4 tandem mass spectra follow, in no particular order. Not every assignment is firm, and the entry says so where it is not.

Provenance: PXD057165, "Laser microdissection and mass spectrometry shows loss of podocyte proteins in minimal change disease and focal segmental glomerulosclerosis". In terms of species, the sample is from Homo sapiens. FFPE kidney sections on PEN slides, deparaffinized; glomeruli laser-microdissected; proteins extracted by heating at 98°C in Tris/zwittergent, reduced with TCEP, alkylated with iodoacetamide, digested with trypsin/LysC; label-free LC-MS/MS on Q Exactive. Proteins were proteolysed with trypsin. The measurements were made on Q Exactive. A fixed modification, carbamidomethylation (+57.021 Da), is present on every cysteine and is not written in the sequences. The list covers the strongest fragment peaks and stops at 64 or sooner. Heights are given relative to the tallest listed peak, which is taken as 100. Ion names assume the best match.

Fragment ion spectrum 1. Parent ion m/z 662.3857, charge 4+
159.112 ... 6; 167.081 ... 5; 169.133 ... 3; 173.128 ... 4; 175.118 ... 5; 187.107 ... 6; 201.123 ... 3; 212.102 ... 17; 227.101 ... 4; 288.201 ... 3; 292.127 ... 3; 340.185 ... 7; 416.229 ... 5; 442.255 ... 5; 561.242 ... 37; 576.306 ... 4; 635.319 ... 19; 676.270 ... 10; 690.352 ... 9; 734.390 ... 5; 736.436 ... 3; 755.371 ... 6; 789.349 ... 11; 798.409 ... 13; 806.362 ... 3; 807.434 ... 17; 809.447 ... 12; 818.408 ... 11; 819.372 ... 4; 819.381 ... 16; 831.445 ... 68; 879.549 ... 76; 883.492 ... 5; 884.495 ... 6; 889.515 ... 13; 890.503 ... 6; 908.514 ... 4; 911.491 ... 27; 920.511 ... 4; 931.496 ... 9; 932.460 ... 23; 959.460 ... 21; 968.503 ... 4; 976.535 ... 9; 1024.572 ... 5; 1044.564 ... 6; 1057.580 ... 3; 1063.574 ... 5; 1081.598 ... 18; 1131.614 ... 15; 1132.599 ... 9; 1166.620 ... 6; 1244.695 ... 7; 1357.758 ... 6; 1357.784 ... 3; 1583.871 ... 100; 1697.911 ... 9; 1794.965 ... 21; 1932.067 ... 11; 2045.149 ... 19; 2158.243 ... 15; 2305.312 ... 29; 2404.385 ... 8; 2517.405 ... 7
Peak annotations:
m/z 175.118: y1
m/z 879.549: y8
m/z 1932.067: y18
m/z 2045.149: y19
m/z 2158.243: y20
m/z 2305.312: y21
m/z 2404.385: y22
m/z 884.495: b16^2
Candidates:
* KNVFIIGATNRPDIIDPAILRPGR (90%)

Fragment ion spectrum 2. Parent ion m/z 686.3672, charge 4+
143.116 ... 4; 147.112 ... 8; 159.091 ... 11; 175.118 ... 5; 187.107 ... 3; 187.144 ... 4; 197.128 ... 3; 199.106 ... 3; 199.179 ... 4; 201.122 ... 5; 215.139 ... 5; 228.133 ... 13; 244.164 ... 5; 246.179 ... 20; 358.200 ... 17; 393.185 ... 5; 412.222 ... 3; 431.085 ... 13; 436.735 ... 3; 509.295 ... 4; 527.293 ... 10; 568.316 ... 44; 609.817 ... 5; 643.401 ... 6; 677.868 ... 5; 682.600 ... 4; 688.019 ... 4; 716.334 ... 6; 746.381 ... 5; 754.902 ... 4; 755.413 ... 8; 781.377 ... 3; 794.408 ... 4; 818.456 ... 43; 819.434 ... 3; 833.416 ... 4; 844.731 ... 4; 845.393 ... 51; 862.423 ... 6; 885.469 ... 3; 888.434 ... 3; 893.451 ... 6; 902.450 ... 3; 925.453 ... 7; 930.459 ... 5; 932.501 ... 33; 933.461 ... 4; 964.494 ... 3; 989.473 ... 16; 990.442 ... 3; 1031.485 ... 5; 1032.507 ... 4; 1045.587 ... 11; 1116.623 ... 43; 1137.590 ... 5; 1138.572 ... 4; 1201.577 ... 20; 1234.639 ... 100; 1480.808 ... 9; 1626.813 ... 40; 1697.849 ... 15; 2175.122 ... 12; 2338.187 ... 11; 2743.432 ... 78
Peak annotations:
m/z 147.112: y1
m/z 246.179: y2
m/z 1137.590: y10
m/z 1234.639: y11
m/z 1626.813: y15
m/z 1697.849: y16
m/z 688.019: y19^3
m/z 2175.122: y20
m/z 568.316: b5
m/z 818.456: b7
m/z 932.501: b8
m/z 1045.587: b9
m/z 1116.623: b10
m/z 754.902: b14^2
m/z 677.868: b13-NH3^2
m/z 746.381: b14-NH3^2
m/z 187.144: internal LT-CO
m/z 197.128: internal LT-H2O
m/z 215.139: internal LT
m/z 228.133: internal NL
m/z 393.185: internal PGTH
Candidates:
* RKPADLHNLAPGTHPPFLTFNGDVK (90%)

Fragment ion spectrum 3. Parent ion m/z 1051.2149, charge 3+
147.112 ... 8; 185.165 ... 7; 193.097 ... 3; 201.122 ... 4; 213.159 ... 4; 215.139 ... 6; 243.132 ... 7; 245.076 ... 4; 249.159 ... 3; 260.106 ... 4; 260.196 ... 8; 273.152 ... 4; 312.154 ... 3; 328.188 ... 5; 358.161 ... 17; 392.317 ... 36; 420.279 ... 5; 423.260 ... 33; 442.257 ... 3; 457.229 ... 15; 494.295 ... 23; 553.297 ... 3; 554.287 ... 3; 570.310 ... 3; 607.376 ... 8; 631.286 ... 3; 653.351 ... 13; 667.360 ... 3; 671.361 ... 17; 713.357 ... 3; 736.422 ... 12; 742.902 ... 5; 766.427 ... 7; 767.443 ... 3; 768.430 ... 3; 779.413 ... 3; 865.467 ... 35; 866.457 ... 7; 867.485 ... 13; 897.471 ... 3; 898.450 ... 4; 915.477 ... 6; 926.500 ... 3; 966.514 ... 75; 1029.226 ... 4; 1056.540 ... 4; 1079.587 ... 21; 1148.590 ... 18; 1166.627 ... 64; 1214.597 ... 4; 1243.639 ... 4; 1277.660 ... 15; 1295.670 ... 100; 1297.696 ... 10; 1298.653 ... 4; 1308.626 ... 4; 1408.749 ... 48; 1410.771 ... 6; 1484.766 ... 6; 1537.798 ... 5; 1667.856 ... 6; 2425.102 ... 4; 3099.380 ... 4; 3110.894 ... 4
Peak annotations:
m/z 147.112: y1
m/z 260.196: y2
m/z 423.260: y3
m/z 494.295: y4
m/z 607.376: y5
m/z 736.422: y6
m/z 865.467: y7
m/z 213.159: b2
m/z 328.188: b3
m/z 457.229: b4
m/z 570.310: b5
m/z 671.361: b6
m/z 653.351: b6-H2O
m/z 766.427: b7-H2O
m/z 867.485: b8-H2O
m/z 185.165: a2
m/z 358.161: internal LDE
Candidates:
* VLDELTLTKTDLEMQIESLNEELAYLK (90%)

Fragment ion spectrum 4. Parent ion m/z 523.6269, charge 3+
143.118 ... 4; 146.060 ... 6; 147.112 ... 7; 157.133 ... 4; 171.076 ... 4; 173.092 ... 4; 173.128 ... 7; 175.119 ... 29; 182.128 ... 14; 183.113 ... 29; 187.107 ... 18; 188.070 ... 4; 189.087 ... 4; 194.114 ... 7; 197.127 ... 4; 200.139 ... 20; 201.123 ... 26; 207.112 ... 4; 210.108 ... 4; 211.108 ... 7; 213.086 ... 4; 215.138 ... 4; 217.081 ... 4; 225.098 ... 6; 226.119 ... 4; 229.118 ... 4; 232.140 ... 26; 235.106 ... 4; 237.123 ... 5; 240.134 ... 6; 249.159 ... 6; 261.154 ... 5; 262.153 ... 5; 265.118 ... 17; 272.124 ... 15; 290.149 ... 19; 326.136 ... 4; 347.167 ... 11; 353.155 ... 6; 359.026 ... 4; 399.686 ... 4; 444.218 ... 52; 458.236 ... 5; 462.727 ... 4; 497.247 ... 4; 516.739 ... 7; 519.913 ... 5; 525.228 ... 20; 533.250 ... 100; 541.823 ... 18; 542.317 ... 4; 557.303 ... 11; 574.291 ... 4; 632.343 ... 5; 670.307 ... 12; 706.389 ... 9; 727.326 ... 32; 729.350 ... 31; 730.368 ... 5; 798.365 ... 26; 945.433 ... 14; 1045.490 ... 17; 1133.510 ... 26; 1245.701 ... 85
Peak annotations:
m/z 175.119: y1
m/z 542.317: y4
m/z 541.823: y9^2
m/z 1245.701: y10
m/z 187.107: b2
Candidates:
* VSHYIINSLPNRR (30%)